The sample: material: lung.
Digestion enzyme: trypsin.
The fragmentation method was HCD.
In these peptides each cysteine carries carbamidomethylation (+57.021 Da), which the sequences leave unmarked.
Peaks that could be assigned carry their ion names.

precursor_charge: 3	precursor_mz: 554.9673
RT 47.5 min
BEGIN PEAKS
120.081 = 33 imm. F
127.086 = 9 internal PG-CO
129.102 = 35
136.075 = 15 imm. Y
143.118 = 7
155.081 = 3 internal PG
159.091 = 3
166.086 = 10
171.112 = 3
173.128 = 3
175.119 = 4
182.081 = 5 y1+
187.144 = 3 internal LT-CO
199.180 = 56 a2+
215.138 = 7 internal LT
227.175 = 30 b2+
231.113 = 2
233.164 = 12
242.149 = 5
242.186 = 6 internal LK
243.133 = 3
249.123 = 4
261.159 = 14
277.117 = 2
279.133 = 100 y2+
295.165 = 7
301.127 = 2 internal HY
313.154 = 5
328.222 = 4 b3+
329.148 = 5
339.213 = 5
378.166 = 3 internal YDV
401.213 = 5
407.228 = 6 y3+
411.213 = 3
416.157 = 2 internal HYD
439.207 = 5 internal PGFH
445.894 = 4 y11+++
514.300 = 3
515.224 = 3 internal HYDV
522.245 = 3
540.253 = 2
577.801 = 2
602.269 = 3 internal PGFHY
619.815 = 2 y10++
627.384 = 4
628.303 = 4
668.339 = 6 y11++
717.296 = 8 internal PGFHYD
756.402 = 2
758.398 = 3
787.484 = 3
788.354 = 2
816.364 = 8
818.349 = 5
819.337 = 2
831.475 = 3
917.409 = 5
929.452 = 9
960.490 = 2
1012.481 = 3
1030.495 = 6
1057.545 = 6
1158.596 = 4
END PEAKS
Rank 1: LLTPGFHYDVLKPY
Confidence: 0.99
Modifications: none | Monoisotopic mass: 1661.8817 Da | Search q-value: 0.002 | Order not fixed by the main ion series: G5-L11